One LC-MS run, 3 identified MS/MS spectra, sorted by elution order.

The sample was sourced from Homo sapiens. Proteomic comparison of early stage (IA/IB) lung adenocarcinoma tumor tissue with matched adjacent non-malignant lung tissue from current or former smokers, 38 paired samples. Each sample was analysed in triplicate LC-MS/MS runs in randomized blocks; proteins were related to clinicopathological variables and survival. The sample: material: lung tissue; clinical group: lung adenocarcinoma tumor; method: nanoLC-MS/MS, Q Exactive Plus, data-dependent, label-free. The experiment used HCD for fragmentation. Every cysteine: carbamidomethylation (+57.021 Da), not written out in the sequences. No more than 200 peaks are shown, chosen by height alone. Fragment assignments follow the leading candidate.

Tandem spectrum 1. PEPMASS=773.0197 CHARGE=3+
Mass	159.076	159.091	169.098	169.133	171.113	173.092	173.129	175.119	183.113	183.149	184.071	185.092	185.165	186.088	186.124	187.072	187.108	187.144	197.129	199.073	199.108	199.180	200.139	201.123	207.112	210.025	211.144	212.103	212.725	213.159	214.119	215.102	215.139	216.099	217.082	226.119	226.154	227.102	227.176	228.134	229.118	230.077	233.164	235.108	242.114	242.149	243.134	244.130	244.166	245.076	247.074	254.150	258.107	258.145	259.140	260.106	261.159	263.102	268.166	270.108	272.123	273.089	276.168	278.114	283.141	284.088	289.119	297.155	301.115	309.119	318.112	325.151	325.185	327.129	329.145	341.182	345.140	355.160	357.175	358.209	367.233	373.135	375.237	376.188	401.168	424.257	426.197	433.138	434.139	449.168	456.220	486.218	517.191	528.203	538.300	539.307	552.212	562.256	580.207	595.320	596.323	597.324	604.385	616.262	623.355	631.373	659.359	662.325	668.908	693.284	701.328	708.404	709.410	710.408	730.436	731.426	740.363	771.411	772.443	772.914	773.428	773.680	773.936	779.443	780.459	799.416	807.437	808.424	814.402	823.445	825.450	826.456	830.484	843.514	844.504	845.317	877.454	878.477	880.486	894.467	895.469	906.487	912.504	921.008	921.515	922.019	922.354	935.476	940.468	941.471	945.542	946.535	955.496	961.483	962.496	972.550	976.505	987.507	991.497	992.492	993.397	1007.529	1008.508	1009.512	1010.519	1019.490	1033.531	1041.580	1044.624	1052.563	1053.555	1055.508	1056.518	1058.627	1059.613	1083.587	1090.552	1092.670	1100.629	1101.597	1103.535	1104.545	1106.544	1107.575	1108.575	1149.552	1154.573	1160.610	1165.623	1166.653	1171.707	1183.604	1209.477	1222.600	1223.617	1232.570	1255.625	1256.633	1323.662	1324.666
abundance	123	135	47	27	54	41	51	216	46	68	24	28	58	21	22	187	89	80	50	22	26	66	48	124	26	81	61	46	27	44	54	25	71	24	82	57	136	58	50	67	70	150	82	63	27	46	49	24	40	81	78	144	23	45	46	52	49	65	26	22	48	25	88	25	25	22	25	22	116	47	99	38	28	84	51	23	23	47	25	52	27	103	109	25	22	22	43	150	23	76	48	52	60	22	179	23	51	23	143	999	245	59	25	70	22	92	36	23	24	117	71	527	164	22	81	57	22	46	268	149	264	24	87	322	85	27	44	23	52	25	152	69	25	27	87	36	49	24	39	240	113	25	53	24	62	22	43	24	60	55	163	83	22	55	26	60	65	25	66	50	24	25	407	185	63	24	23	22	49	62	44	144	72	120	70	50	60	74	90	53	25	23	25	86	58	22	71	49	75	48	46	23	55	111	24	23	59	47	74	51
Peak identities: 175.119 = y1 +R, 276.168 = y2 +T, 375.237 = y3 +V, 538.300 = y4 +Y, 595.320 = y5 +G, 708.404 = y6 +L, 779.443 = y7 +A, 894.467 = y8 +D, 1008.508 = y9 +N, 1107.575 = y10 +V, 1222.600 = y11 +D, 1323.662 = y12 +T, 662.325 = y12^2+, 187.072 = b2 +DA, 318.112 = b3 +M, 433.138 = b4 +D, 580.207 = b5 +F, 693.284 = b6 +I, 922.354 = b8 +ND, 993.397 = b9 +A, 1209.477 = b11 +TD, 259.140 = y2-NH3, 358.209 = y3-NH3, 877.454 = y8-NH3, 991.497 = y9-NH3, 1090.552 = y10-NH3, 159.076 = a2, 552.212 = a5, 171.113 = internal-LG, 173.092 = internal-AT, 173.129 = internal-VT-CO, 183.113 = internal-VT-H2O, 186.124 = internal-VN-CO, 187.108 = internal-DV-CO, 199.073 = internal-TD-H2O, 200.139 = internal-IN-CO, 201.123 = internal-VT, 214.119 = internal-VN, 215.102 = internal-DV, 217.082 = internal-TD, 228.134 = internal-IN, 230.077 = internal-ND, 233.164 = internal-FI-CO, 235.108 = internal-DF-CO, 242.149 = internal-ALG, 247.074 = internal-MD, 261.159 = internal-FI, 263.102 = internal-DF, 301.115 = internal-NDA, 329.145 = internal-DVN, 357.175 = internal-DALG, 376.188 = internal-DFI, 434.139 = b4 iso1, 539.307 = y4 iso1, 596.323 = y5 iso1, 597.324 = y5 iso2, 709.410 = y6 iso1, 710.408 = y6 iso2, 895.469 = y8 iso1, 992.492 = y9-NH3 iso1, 1009.512 = y9 iso1, 1010.519 = y9 iso2, 1108.575 = y10 iso1, 1324.666 = y12 iso1
Top candidate: DAMDFINDATDVNDALGYVTR selected as M+1
Confidence: strong, 90%
Other possibilities: nothing close
Elemental formula: C98H150N26O37S | Protein: Collagen alpha-1(VI) chain (COL6A1, P12109) | Precursor neutral mass: 2316.037 Da (M+1 peak) | Order taken from the database: D1-A2, N7-D8

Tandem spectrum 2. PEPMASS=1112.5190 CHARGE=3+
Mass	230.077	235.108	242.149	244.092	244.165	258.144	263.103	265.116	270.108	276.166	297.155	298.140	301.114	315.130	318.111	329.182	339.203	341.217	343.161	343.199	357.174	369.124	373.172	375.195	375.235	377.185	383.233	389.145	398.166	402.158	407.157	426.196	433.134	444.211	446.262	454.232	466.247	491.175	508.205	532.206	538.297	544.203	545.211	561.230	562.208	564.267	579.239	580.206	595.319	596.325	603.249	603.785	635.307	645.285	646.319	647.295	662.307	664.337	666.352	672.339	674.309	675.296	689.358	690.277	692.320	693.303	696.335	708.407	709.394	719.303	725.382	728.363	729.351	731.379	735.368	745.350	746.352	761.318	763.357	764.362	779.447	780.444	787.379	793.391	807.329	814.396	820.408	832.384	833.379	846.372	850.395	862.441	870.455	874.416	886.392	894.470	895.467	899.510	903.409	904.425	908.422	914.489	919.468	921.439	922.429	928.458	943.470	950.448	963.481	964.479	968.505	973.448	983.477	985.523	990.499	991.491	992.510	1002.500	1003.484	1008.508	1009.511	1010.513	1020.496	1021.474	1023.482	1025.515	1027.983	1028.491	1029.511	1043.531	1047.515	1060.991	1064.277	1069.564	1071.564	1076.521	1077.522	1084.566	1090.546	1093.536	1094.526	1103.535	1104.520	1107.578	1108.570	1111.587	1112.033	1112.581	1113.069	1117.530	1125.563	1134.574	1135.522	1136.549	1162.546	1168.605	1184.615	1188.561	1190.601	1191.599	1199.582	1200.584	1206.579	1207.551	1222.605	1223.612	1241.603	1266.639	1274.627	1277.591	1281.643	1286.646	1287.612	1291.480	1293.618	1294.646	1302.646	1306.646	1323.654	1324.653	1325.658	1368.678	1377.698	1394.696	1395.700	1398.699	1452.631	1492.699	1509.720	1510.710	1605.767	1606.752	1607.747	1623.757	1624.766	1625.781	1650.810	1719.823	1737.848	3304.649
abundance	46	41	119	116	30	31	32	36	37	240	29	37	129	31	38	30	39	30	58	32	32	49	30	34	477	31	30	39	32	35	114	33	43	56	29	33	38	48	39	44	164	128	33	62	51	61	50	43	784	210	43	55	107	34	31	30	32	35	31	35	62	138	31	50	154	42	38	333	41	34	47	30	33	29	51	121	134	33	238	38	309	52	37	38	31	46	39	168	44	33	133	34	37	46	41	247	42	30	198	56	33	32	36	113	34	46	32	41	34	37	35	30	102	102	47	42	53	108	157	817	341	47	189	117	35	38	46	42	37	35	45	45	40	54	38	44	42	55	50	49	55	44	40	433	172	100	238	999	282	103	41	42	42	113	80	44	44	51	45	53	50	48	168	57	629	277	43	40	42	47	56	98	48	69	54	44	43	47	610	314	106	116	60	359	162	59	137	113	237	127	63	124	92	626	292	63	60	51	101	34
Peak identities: 276.166 = y2 +TR, 375.235 = y3 +V, 538.297 = y4 +Y, 595.319 = y5 +G, 708.407 = y6 +L, 779.447 = y7 +A, 894.470 = y8 +D, 1008.508 = y9 +N, 1107.578 = y10 +V, 1222.605 = y11 +D, 1323.654 = y12 +T, 1394.696 = y13 +A, 1509.720 = y14 +D, 1623.757 = y15 +N, 244.092 = b2 +QN(+0.98), 407.157 = b3 +Y, 508.205 = b4 +T, 579.239 = b5 +A, 692.320 = b6 +L, 763.357 = b7 +A, 850.395 = b8 +S, 921.439 = b9 +A, 1020.496 = b10 +V, 1135.522 = b11 +D, 1206.579 = b12 +A, 1452.631 = b14 +MD, 990.499 = y9-H2O, 1090.546 = y10-NH3, 1492.699 = y14-NH3, 746.352 = y14-H2O^2+, 1605.767 = y15-H2O, 1606.752 = y15-NH3, 1719.823 = y16-NH3, 389.145 = b3-H2O, 491.175 = b4-NH3, 561.230 = b5-H2O, 562.208 = b5-NH3, 674.309 = b6-H2O, 675.296 = b6-NH3, 745.350 = b7-H2O, 832.384 = b8-H2O, 903.409 = b9-H2O, 1002.500 = b10-H2O, 1003.484 = b10-NH3, 1117.530 = b11-H2O, 1188.561 = b12-H2O, 735.368 = a7, 992.510 = a10, 230.077 = internal-ND, 235.108 = internal-DF-CO, 242.149 = internal-ALG, 258.144 = internal-SAV, 263.103 = internal-DF, 265.116 = internal-YT, 301.114 = internal-NDA, 318.111 = internal-DAM, 329.182 = internal-ASAV, 343.161 = internal-IND, 343.199 = internal-ALAS, 373.172 = internal-SAVD, 596.325 = y5 iso1, 764.362 = b7 iso1, 780.444 = y7 iso1, 895.467 = y8 iso1, 1009.511 = y9 iso1, 1010.513 = y9 iso2, 1223.612 = y11 iso1, 1324.653 = y12 iso1, 1325.658 = y12 iso2, 1395.700 = y13 iso1, 1607.747 = y15-NH3 iso1, 1624.766 = y15 iso1, 1625.781 = y15 iso2
Top candidate: QN(+0.98)YTALASAVDAMDFINDATDVNDALGYVTR
Confidence: strong, 90%
Other possibilities: Q(+0.98)NYTALASAVDAMDFINDATDVNDALGYVTR, very weak, 5%
Too few site-determining ions to place the modification firmly.
Elemental formula: C143H219N37O53S | Protein: Collagen alpha-1(VI) chain (COL6A1, P12109) | Precursor neutral mass: 3334.535 Da | Order taken from the database: Q1-N2, M13-D14, F15-I16, T30-R31

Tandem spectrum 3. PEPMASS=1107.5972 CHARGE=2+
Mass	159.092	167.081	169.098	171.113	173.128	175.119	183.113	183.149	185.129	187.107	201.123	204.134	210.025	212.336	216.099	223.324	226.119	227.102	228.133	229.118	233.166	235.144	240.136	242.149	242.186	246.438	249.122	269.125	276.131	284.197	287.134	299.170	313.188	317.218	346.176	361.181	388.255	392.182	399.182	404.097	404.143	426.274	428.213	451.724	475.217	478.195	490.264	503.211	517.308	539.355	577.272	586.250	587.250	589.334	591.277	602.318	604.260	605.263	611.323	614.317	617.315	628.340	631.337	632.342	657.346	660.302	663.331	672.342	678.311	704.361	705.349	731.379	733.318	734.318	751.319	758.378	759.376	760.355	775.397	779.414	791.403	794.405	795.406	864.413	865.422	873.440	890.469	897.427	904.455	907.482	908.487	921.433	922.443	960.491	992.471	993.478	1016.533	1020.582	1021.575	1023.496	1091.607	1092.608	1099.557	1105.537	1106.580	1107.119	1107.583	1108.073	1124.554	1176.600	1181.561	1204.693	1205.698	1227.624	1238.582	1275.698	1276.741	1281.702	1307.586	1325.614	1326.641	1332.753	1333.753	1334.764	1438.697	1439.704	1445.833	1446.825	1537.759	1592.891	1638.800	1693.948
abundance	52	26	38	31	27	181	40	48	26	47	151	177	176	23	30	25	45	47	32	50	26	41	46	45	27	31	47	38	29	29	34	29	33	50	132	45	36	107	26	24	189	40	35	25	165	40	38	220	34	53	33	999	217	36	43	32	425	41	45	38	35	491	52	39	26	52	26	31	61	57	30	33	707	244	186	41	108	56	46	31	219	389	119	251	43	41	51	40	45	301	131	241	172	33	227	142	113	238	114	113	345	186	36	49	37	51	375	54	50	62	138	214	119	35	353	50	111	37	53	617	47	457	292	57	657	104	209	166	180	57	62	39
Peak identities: 204.134 = y2 +KG, 317.218 = y3 +L, 388.255 = y4 +A, 631.337 = y6 +NE, 794.405 = y7 +Y, 907.482 = y8 +I, 1020.582 = y9 +L, 1091.607 = y10 +A, 1204.693 = y11 +L, 1332.753 = y13 +GA, 1445.833 = y14 +L, 1592.891 = y15 +F, 1693.948 = y16 +T, 187.107 = y2-NH3, 614.317 = y6-NH3, 890.469 = y8-NH3, 404.143 = b3-NH3, 503.211 = b4-NH3, 604.260 = b5-NH3, 751.319 = b6-NH3, 864.413 = b7-NH3, 921.433 = b8-NH3, 992.471 = b9-NH3, 1176.600 = b11-NH3, 242.149 = internal-LGA, 313.188 = internal-GALA, 392.182 = internal-EYV, 428.213 = internal-NEAL, 478.195 = internal-YNEA, 605.263 = b5-NH3 iso1, 632.342 = y6 iso1, 795.406 = y7 iso1, 865.422 = b7-NH3 iso1, 908.487 = y8 iso1, 922.443 = b8-NH3 iso1, 993.478 = b9-NH3 iso1, 1092.608 = y10 iso1, 1205.698 = y11 iso1, 1333.753 = y13 iso1, 1334.764 = y13 iso2, 1446.825 = y14 iso1
Top candidate: QEYVTFLGALALIYNEALKG selected as M+1
Confidence: strong, 85%
Other possibilities: Q(+0.98)EYVTFLGALALIYNEALKG, very weak, 5%
A deamidated peptide is hard to tell from a heavier isotope of the unmodified one.
Elemental formula: C104H161N23O30 | Protein: Protein S100-A6 (S100A6, P06703) | Precursor neutral mass: 2213.180 Da (M+1 peak) | Order taken from the database: Q1-V4, G8-A9, N15-E16, K19-G20